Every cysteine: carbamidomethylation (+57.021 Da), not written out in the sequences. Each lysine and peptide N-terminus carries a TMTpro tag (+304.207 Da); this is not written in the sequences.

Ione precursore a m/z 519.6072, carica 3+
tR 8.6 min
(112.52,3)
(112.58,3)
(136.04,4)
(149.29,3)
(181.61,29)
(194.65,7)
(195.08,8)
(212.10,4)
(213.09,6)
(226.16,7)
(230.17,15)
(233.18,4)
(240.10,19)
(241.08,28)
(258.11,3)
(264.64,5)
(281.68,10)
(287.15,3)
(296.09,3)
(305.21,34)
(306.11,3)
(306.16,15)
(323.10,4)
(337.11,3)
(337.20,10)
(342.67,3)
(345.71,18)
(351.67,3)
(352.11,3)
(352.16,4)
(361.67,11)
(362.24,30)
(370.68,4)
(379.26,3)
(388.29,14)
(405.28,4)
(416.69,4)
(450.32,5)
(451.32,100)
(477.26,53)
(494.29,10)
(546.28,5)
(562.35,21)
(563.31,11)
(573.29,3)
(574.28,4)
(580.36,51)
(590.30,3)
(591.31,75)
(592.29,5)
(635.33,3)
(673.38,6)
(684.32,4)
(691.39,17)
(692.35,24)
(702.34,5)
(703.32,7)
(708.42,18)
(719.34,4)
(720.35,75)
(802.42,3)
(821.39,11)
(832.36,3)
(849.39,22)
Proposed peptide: GDNEEQEK
ID confidence: 0.99
Modified residues: only the fixed ones | Molecular formula: C52[13C]14H107N13[15N]4O25 | Precursor error: +1.4 ppm | Intensity explained: 70% | Bonds covered: 7 of 7 | Protein: Nuclear cap-binding protein subunit 2 (NCBP2, P52298) | Location: 27-34 | Neutral mass: 1555.800 Da
Peak identities:
y(1) 2+	226.16
internal EQ-H2O	240.10
internal EQ	258.11
y(2)-H2O 2+	281.68
cleaved tag	305.21
y(3)-H2O 2+	345.71
b(1)	362.24
y(1)	451.32
b(2)	477.26
y(2)-H2O	562.35
a(3)	563.31
b(3)-H2O	573.29
b(3)-NH3	574.28
y(2)	580.36
b(3)	591.31
y(3)-NH3	691.39
a(4)	692.35
b(4)-H2O	702.34
b(4)-NH3	703.32
y(3)	708.42
b(4)	720.35
a(5)	821.39
b(5)-NH3	832.36
b(5)	849.39

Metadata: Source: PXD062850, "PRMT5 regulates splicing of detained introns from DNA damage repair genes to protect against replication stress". The biological material was derived from Homo sapiens. Sample conditions: material: Merkel cell carcinoma cells. enzyme=trypsin. Tandem mass spectra were obtained on Orbitrap Eclipse by means of HCD fragmentation.